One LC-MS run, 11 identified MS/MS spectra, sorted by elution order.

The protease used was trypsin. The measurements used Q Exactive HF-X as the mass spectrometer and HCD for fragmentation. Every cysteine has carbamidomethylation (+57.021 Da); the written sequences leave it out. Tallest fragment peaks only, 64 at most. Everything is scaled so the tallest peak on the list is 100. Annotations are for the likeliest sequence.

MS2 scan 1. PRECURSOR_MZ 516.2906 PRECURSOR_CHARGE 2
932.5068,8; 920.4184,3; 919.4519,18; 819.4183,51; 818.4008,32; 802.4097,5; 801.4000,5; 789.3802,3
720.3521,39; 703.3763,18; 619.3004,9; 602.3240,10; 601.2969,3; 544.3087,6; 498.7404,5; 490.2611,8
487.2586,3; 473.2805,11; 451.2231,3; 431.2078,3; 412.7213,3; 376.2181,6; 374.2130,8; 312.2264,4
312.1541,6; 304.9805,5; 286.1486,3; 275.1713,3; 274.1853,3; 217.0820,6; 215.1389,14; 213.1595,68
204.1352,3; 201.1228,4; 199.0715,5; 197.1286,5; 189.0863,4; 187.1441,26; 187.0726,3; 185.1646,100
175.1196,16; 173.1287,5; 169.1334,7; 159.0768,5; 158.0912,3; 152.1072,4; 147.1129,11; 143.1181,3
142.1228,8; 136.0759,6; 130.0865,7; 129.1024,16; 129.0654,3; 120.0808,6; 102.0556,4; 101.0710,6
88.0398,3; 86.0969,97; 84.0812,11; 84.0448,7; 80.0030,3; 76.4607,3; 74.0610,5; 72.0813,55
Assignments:
| m/z | ion |
|---|---|
| 72.0813 | imm. V |
| 74.0610 | imm. T |
| 84.0448 | imm. E-H2O |
| 84.0812 | imm. K-NH3 |
| 86.0969 | imm. L/I |
| 101.0710 | imm. Q |
| 102.0556 | imm. E |
| 129.1024 | y1-H2O |
| 130.0865 | y1-NH3 |
| 147.1129 | y1 |
| 173.1287 | internal VT-CO |
| 185.1646 | a2 |
| 201.1228 | internal VT |
| 213.1595 | b2 |
| 275.1713 | y2 |
| 312.2264 | b3 |
| 376.2181 | y3 |
| 490.2611 | y4 |
| 601.2969 | y5-H2O |
| 619.3004 | y5 |
| 720.3521 | y6 |
| 819.4183 | y7 |
| 932.5068 | y8 |
Sequences that fit:
- VLVTENTQK	99%
Calculated monoisotopic mass: 1030.5659 Da | Precursor mass error: +0.7 ppm | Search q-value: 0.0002

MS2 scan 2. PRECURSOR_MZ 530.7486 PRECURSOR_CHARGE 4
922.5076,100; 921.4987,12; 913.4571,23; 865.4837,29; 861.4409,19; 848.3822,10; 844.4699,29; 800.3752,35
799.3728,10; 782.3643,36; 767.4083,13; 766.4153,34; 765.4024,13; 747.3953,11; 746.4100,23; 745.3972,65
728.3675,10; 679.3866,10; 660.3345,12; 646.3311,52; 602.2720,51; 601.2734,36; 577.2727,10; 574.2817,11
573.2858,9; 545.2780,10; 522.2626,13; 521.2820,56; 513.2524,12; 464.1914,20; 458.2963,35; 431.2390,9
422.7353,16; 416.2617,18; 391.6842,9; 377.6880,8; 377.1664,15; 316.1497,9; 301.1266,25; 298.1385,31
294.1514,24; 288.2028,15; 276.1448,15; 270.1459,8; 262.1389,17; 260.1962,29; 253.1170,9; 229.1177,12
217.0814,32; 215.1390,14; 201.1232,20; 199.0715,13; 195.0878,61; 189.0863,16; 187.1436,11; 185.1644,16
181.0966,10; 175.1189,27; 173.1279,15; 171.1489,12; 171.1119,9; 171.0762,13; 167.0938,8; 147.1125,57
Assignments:
| m/z | ion |
|---|---|
| 147.1125 | y1 |
| 189.0863 | y3(2+) |
| 262.1389 | y2 |
| 301.1266 | b2 |
| 377.1664 | y3 |
| 464.1914 | b3 |
| 573.2858 | y5-H2O |
| 577.2727 | b4 |
Sequences that fit:
- YHYINQGESHSVNTIDDK	90%
Calculated monoisotopic mass: 2118.9607 Da | Precursor mass error: +2.2 ppm | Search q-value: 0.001

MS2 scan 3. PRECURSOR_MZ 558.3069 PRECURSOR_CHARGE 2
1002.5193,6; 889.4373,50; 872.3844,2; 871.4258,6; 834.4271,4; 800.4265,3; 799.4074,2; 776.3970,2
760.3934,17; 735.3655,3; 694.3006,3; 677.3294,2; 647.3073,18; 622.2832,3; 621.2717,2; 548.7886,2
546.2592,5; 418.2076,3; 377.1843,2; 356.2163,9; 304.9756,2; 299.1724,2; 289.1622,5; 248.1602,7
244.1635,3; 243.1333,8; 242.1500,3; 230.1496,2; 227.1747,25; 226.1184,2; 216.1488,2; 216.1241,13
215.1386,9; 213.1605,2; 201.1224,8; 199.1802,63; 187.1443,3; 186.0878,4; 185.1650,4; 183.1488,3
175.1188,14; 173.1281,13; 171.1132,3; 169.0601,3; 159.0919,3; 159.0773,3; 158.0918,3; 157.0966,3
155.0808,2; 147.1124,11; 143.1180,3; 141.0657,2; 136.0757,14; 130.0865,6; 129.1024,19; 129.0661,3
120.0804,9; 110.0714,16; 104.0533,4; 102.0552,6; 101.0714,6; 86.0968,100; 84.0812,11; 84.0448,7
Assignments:
| m/z | ion |
|---|---|
| 84.0448 | imm. E-H2O |
| 86.0968 | imm. L/I |
| 101.0714 | imm. Q |
| 102.0552 | imm. E |
| 158.0918 | y1-NH3 |
| 175.1188 | y1 |
| 187.1443 | internal LT-CO |
| 199.1802 | a2 |
| 215.1386 | internal LT |
| 227.1747 | b2 |
| 243.1333 | internal IE |
| 289.1622 | y2 |
| 356.2163 | b3 |
| 418.2076 | y3 |
| 546.2592 | y4 |
| 647.3073 | y5 |
| 760.3934 | y6 |
| 871.4258 | y7-H2O |
| 889.4373 | y7 |
| 1002.5193 | y8 |
Sequences that fit:
- IIELTQENR	99%
Calculated monoisotopic mass: 1114.5982 Da | Precursor mass error: +0.9 ppm | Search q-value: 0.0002

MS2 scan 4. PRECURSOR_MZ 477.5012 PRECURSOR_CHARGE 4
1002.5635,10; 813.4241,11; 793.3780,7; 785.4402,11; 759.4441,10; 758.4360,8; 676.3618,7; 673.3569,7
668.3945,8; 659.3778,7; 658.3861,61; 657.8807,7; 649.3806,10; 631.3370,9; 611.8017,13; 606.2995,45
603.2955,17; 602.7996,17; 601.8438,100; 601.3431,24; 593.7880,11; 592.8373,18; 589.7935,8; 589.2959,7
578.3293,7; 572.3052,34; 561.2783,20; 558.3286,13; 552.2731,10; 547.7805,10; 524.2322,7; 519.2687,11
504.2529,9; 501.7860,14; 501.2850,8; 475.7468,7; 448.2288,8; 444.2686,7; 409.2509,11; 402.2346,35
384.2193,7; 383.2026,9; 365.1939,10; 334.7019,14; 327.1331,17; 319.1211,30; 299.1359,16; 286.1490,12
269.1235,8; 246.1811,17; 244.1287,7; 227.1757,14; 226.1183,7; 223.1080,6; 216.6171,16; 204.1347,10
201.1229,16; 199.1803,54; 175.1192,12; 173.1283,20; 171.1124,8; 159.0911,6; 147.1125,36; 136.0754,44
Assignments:
| m/z | ion |
|---|---|
| 136.0754 | imm. Y |
| 147.1125 | y1 |
| 246.1811 | y2 |
| 269.1235 | b2-NH3 |
| 286.1490 | b2 |
| 365.1939 | b3-H2O |
| 383.2026 | b3 |
| 409.2509 | y3 |
| 475.7468 | b8(2+) |
| 504.2529 | b9(2+) |
| 547.7805 | y9(2+) |
| 552.2731 | b10-H2O(2+) |
| 561.2783 | b10(2+) |
| 572.3052 | y4 |
| 602.7996 | b11-H2O(2+) |
| 603.2955 | b11-NH3(2+) |
| 611.8017 | b11(2+) |
| 813.4241 | b7 |
Sequences that fit:
- ERPPYAVHGNTLYYVK	99%
Calculated monoisotopic mass: 1905.9737 Da | Precursor mass error: +1.0 ppm | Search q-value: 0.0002

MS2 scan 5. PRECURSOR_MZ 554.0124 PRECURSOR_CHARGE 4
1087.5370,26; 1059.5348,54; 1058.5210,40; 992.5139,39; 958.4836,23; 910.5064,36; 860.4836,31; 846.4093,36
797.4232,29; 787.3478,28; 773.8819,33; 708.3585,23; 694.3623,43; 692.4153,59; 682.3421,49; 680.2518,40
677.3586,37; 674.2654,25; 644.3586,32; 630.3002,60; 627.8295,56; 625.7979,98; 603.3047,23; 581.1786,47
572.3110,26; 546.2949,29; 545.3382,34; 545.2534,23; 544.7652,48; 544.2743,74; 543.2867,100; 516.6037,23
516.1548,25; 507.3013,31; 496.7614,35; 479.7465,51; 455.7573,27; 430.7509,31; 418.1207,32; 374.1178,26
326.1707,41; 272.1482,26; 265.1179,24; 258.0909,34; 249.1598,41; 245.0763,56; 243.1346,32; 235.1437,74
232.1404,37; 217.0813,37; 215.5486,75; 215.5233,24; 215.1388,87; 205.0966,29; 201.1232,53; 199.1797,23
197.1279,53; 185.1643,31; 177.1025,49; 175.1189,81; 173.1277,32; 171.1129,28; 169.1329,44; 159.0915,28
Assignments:
| m/z | ion |
|---|---|
| 171.1129 | b2 |
| 479.7465 | y8(2+) |
| 507.3013 | y4 |
| 544.2743 | y9(2+) |
| 625.7979 | y10(2+) |
| 644.3586 | y5 |
| 682.3421 | y11(2+) |
| 958.4836 | y8 |
| 1087.5370 | y9 |
Sequences that fit:
- GIPCCYVLYEGEQHGFRK	90%
Calculated monoisotopic mass: 2212.0194 Da | Precursor mass error: +0.5 ppm | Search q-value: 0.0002

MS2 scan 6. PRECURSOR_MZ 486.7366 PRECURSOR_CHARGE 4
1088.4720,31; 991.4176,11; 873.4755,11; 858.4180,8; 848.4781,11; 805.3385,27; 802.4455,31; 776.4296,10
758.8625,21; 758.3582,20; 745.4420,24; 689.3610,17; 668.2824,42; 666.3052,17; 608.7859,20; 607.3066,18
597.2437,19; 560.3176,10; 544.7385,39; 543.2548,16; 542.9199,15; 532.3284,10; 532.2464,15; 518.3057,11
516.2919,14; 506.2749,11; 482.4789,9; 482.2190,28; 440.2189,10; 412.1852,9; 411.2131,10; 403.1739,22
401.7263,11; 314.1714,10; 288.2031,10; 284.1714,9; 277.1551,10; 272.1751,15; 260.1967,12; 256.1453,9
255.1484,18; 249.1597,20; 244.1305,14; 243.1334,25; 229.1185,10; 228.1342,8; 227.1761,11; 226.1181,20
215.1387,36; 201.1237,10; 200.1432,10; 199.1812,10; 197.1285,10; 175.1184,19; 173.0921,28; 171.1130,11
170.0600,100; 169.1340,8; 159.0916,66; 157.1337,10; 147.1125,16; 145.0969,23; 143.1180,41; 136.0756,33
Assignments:
| m/z | ion |
|---|---|
| 159.0916 | imm. W |
| 175.1184 | y1 |
| 272.1751 | a2 |
| 314.1714 | internal LEA |
| 403.1739 | y6(2+) |
| 482.2190 | y3 |
| 482.4789 | p-NH3(4+) |
| 544.7385 | y8(2+) |
| 597.2437 | y4 |
| 608.7859 | y9(2+) |
| 666.3052 | y10(2+) |
| 668.2824 | y5 |
| 758.3582 | y12(2+) |
| 758.8625 | y12(2+) 13C |
| 805.3385 | y6 |
| 991.4176 | y7 |
| 1088.4720 | y8 |
Sequences that fit:
- WLEALDKPWHADCFR	99%
Calculated monoisotopic mass: 1942.9148 Da | Precursor mass error: +1.3 ppm | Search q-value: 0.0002

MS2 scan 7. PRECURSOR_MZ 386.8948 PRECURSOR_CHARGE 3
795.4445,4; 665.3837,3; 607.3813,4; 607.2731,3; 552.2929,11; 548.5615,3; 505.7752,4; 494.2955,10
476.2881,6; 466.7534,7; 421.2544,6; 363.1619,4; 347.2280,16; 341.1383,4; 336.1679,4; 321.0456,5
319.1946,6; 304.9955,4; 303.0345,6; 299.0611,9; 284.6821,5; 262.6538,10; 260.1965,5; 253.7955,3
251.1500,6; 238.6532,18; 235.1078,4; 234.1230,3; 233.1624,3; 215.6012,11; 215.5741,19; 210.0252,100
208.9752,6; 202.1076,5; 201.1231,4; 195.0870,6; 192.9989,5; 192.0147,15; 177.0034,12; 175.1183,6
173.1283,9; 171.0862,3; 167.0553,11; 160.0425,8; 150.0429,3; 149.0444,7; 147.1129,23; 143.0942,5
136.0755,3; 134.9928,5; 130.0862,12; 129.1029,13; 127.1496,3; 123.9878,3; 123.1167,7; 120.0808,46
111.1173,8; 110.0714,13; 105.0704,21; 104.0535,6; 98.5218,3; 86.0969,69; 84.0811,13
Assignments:
| m/z | ion |
|---|---|
| 84.0811 | imm. K-NH3 |
| 86.0969 | imm. L/I |
| 104.0535 | imm. M |
| 110.0714 | imm. H |
| 120.0808 | imm. F |
| 129.1029 | y1-H2O |
| 130.0862 | y1-NH3 |
| 147.1129 | y1 |
| 260.1965 | y2 |
| 347.2280 | y3 |
| 421.2544 | b4 |
| 466.7534 | y8(2+) |
| 476.2881 | y4-H2O |
| 494.2955 | y4 |
| 552.2929 | b5 |
| 607.3813 | y5 |
| 665.3837 | b6 |
| 795.4445 | y7 |
Sequences that fit:
- LLHGMLFSIK	99%
Calculated monoisotopic mass: 1157.6631 Da | Precursor mass error: -0.4 ppm | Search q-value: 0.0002

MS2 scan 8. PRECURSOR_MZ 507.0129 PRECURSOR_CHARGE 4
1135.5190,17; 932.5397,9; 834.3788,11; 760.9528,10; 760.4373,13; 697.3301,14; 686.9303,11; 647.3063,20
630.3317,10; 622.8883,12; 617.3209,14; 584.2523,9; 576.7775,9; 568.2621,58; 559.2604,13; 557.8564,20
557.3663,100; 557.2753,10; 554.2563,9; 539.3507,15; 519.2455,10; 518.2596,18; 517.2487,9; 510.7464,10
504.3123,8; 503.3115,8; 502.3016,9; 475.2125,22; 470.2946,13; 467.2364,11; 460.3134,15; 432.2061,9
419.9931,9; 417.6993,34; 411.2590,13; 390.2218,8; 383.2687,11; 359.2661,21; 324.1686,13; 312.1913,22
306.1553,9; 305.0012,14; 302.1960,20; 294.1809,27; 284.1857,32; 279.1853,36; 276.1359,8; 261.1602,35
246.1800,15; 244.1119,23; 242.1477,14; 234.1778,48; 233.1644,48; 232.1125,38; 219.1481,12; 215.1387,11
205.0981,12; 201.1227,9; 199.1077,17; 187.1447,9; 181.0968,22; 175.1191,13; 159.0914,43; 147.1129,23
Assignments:
| m/z | ion |
|---|---|
| 147.1129 | y1 |
| 159.0914 | imm. W |
| 246.1800 | y2 |
| 279.1853 | y5(2+) |
| 294.1809 | internal PTL-H2O |
| 306.1553 | b3-H2O |
| 312.1913 | internal PTL |
| 324.1686 | b3 |
| 359.2661 | y3 |
| 411.2590 | internal PTLV |
| 417.6993 | b7(2+) |
| 460.3134 | y4 |
| 467.2364 | b8(2+) |
| 510.7464 | b9(2+) |
| 539.3507 | y5-H2O |
| 557.3663 | y5 |
| 559.2604 | b10-H2O(2+) |
| 568.2621 | b10(2+) |
| 584.2523 | b5 |
| 697.3301 | b6 |
| 834.3788 | b7 |
| 1135.5190 | b10 |
Sequences that fit:
- VSHEMIHVSDWFPTLVK	99%
Calculated monoisotopic mass: 2024.0190 Da | Precursor mass error: +1.7 ppm | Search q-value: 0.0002

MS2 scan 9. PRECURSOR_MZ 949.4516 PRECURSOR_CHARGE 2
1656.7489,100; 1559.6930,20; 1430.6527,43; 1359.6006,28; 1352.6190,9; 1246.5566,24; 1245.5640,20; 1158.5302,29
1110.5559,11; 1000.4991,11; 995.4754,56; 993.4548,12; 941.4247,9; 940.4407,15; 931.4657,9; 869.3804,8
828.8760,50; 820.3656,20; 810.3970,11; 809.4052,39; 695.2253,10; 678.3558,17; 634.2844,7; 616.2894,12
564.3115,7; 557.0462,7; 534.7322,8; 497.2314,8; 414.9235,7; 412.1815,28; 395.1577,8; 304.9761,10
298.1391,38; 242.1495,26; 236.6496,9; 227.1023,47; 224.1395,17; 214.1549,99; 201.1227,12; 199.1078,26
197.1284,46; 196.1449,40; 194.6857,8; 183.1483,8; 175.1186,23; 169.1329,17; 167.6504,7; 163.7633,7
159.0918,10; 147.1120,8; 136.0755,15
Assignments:
| m/z | ion |
|---|---|
| 136.0755 | imm. Y |
| 159.0918 | imm. W |
| 175.1186 | y1 |
| 199.1078 | internal PE-CO |
| 214.1549 | a2 |
| 224.1395 | b2-H2O |
| 227.1023 | internal PE |
| 242.1495 | b2 |
| 298.1391 | internal PEA |
| 412.1815 | internal PEAN |
| 564.3115 | y4 |
| 678.3558 | y5 |
| 809.4052 | y6 |
| 820.3656 | y13-NH3(2+) |
| 828.8760 | y13(2+) |
| 940.4407 | p-H2O(2+) |
| 995.4754 | y7 |
| 1158.5302 | y8 |
| 1245.5640 | y9 |
| 1246.5566 | y9 13C |
| 1359.6006 | y10 |
| 1430.6527 | y11 |
| 1559.6930 | y12 |
| 1656.7489 | y13 |
Sequences that fit:
- QIPEANSYWMNEFIR	99%
Calculated monoisotopic mass: 1896.8829 Da | Precursor mass error: +3.0 ppm | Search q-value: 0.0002

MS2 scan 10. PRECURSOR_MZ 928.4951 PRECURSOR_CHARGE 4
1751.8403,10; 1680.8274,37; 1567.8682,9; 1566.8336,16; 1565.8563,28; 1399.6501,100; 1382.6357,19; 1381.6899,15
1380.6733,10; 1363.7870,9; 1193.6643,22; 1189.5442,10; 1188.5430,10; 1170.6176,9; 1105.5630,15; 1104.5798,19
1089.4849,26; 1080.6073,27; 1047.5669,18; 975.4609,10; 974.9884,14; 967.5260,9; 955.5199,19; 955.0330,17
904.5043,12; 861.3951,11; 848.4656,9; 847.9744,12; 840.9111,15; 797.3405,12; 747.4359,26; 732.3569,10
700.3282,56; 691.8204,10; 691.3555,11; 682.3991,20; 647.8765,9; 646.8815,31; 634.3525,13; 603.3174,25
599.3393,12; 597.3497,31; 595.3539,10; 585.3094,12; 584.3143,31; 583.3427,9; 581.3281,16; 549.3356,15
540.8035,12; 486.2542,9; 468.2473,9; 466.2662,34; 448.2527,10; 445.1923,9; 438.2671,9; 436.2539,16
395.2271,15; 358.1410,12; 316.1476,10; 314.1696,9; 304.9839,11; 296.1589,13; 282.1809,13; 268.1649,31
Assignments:
| m/z | ion |
|---|---|
| 268.1649 | internal PVA |
| 282.1809 | internal PAI |
| 296.1589 | b3-H2O |
| 314.1696 | b3 |
| 358.1410 | internal EPM |
| 395.2271 | internal PTPV |
| 436.2539 | internal PVAPA |
| 466.2662 | internal PTPVA |
| 468.2473 | b5-H2O |
| 486.2542 | b5 |
| 540.8035 | b11(2+) |
| 549.3356 | internal PVAPAI |
| 581.3281 | b6-H2O |
| 585.3094 | y5-H2O |
| 597.3497 | b12(2+) |
| 599.3393 | b6 |
| 603.3174 | y5 |
| 646.8815 | b13(2+) |
| 682.3991 | b14(2+) |
| 691.8204 | y12-NH3(2+) |
| 700.3282 | y12(2+) |
| 732.3569 | y6 |
| 840.9111 | y15(2+) |
| 861.3951 | y7 |
| 1080.6073 | b11 |
| 1089.4849 | y9 |
| 1188.5430 | y10 |
| 1189.5442 | y10 13C |
| 1363.7870 | b14 |
| 1382.6357 | y12-NH3 |
| 1399.6501 | y12 |
| 1565.8563 | b16 |
| 1680.8274 | y15 |
| 1751.8403 | y16 |
Sequences that fit:
- EALATLKPQAGIVAMAPTPVAPAIPNVNNEEPMEVK	90%
Calculated monoisotopic mass: 3709.9423 Da | Precursor mass error: +2.4 ppm | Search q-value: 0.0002

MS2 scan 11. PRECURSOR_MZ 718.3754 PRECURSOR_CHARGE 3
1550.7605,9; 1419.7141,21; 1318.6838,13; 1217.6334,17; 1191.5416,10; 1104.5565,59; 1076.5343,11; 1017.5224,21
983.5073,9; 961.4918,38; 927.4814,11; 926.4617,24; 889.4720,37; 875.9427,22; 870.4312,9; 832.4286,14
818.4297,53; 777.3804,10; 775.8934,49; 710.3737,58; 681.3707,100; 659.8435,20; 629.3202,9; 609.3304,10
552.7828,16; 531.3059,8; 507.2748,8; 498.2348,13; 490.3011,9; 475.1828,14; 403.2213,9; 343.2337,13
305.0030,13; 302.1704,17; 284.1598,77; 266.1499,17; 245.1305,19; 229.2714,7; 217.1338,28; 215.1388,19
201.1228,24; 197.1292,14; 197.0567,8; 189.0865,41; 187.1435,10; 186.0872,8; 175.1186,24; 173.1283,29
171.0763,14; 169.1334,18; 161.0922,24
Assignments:
| m/z | ion |
|---|---|
| 161.0922 | a2 |
| 171.0763 | b2-H2O |
| 173.1283 | internal SL-CO |
| 175.1186 | y1 |
| 187.1435 | internal LT-CO |
| 189.0865 | b2 |
| 197.1292 | internal LT-H2O |
| 201.1228 | internal SL |
| 215.1388 | internal LT |
| 245.1305 | internal LM |
| 284.1598 | b3-H2O |
| 302.1704 | b3 |
| 403.2213 | b4 |
| 552.7828 | y9(2+) |
| 609.3304 | y10(2+) |
| 659.8435 | y11(2+) |
| 681.3707 | y5 |
| 710.3737 | y12(2+) |
| 775.8934 | y13(2+) |
| 818.4297 | y6 |
| 832.4286 | y14(2+) |
| 875.9427 | y15(2+) |
| 889.4720 | y7 |
| 926.4617 | y16(2+) |
| 1017.5224 | y8 |
| 1104.5565 | y9 |
| 1217.6334 | y10 |
| 1318.6838 | y11 |
| 1419.7141 | y12 |
| 1550.7605 | y13 |
Sequences that fit:
- TSLTSLMTTLSQAHPYFVR	99%
Calculated monoisotopic mass: 2152.0987 Da | Precursor mass error: +2.6 ppm | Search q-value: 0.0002